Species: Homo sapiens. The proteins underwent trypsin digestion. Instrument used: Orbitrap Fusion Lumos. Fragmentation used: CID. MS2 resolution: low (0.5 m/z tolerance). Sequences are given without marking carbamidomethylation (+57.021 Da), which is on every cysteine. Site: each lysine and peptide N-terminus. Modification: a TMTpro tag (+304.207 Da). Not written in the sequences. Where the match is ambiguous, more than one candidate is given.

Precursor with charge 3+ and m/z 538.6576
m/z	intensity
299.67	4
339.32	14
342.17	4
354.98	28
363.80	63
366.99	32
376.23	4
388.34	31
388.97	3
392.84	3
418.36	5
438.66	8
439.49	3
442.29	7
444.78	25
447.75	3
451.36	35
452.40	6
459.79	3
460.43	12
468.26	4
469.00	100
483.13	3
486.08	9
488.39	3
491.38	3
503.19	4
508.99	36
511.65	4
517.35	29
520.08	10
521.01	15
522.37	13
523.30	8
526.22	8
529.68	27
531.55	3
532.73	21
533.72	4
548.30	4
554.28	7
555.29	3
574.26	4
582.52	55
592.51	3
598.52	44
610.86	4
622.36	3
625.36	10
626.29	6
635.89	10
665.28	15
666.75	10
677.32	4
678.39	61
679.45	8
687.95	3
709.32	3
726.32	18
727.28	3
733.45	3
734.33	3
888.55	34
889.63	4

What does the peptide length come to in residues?
8 residues in total.

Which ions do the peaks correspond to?
363.80: y(3)^2+
388.34: b(4)^2+
418.36: b(1)
444.78: b(5)^2+
451.36: y(1)
452.40: y(1) isotope
469.00: y(5)^2+
508.99: b(6)^2+
532.73: prec-H2O^3+
582.52: b(7)^2+
598.52: y(2) or y(7)^2+
678.39: b(3)
679.45: b(3) isotope
726.32: y(3)
727.28: y(3) isotope
888.55: b(5)
889.63: b(5) isotope

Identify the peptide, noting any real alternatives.
#1 LPYPLQM(+15.99)K	secure, 99%

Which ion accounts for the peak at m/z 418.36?
Ion b(1) is the peak at m/z 418.36: the first residue (L), charge 1+.

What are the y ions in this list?
y1, y3 and y5.

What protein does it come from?
Endoplasmic reticulum membrane protein complex subunit 7 (EMC7, Q9NPA0), residues 134 to 141.